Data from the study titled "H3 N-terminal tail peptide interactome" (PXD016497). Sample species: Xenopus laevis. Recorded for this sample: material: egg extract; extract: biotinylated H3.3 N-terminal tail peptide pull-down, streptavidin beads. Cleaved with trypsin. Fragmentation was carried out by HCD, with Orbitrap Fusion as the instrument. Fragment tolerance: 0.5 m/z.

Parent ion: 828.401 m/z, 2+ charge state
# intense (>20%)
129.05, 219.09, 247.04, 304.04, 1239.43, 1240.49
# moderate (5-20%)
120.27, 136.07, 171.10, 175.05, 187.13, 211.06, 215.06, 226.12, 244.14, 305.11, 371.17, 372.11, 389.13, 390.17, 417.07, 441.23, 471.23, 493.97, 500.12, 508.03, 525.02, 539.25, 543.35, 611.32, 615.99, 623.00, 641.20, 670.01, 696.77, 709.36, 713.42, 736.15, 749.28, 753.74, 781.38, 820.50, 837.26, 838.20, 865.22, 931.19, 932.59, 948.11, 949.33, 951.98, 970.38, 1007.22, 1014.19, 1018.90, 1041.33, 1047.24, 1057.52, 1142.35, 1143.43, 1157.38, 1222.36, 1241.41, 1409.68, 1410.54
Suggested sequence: M[Oxidation]VGLPTAFDMMLTGR (confident, 99%)
Modified residues: oxidation on M1
Monoisotopic mass: 1654.7881 Da
Bonds covered: 7 of 14
Residues whose order the peaks leave open: M1-V2, F8-G14
Ions assigned: 175.05 -> y1; 219.09 -> a2; 247.04 -> b2; 304.04 -> b3; 389.13 -> a4; 417.07 -> b4; 611.32 -> y11-H2O++; 970.38 -> y8; 1041.33 -> y9; 1142.35 -> y10; 1222.36 -> y11-NH3; 1239.43 -> y11; 1240.49 -> y11 M+1; 1409.68 -> y13